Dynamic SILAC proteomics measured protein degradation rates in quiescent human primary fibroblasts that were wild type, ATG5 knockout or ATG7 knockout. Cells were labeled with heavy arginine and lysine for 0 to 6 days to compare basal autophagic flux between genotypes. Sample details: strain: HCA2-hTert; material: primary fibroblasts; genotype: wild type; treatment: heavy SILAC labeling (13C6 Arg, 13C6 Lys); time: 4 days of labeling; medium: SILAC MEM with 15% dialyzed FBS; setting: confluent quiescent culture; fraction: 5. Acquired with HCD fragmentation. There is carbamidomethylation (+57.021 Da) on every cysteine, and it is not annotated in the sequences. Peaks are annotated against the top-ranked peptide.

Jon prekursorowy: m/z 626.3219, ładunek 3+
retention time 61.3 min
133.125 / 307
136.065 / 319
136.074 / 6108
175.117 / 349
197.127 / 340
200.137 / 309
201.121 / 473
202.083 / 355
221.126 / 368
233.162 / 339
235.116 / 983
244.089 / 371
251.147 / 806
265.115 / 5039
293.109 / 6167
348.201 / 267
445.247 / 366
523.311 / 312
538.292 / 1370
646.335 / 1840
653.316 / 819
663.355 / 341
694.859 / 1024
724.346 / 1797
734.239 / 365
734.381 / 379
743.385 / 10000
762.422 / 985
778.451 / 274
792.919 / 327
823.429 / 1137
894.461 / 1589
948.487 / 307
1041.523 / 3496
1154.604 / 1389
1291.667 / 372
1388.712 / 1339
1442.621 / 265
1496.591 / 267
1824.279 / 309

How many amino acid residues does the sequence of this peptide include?
It contains 16 residues.

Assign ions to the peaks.
Y immonium at 136.074 | y1 at 175.117 | internal VP at 197.127 | internal TV at 201.121 | internal PH at 235.116 | internal HL at 251.147 | a2 at 265.115 | b2 at 293.109 | internal PHL at 348.201 | internal PPHL at 445.247 | y4 at 538.292 | y11 2+ at 646.335 | y5 at 653.316 | internal PPHLFA at 663.355 | y12 2+ at 694.859 | y6 at 724.346 | y13-H2O 2+ at 734.381 | y13 2+ at 743.385 | y14 2+ at 792.919 | y8 at 894.461 | y9 at 1041.523 | y10 at 1154.604 | y11 at 1291.667 | y12 at 1388.712

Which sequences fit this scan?
YEVPPHLFAVADTVYR
Certainty: almost certain